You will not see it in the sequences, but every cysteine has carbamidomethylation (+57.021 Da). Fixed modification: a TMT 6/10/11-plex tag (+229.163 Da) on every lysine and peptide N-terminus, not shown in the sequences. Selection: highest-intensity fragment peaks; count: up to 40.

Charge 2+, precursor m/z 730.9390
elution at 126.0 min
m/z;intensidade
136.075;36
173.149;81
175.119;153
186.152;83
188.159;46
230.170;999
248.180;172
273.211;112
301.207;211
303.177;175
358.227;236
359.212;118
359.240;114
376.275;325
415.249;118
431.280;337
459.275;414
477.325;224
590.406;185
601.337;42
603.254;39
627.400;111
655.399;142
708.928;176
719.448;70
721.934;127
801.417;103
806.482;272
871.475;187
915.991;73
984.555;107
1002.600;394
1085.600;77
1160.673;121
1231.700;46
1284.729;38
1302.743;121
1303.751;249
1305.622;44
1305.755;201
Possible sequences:
1) AGTPVSELTK 0.99
PTMs: only the fixed ones | Calculated mass: 1459.8652 Da | Precursor mass error: -1.2 ppm | Matched intensity: 68% | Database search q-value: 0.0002 | Source protein: NEDD4-binding protein 1 (N4BP1, O75113) | Residues: 240-249 | Protein's organism: Homo sapiens | Measured neutral mass: 1459.863 Da
Interpreted peaks:
230.170 tag ion
273.211 a1
301.207 b1
358.227 b2
376.275 y1
431.280 a3
459.275 b3
477.325 y2
590.406 y3
627.400 a5
655.399 b5
719.448 y4
721.934 precursor-H2O^2
806.482 y5
871.475 b7
984.555 b8
1002.600 y7
1085.600 b9
1160.673 y9

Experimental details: Sample source (organism): Homo sapiens. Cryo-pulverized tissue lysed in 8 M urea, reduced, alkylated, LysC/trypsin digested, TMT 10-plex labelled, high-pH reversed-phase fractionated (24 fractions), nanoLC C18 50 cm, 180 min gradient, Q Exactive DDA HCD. Protease used: trypsin. Instrument = Q Exactive; fragmentation = HCD.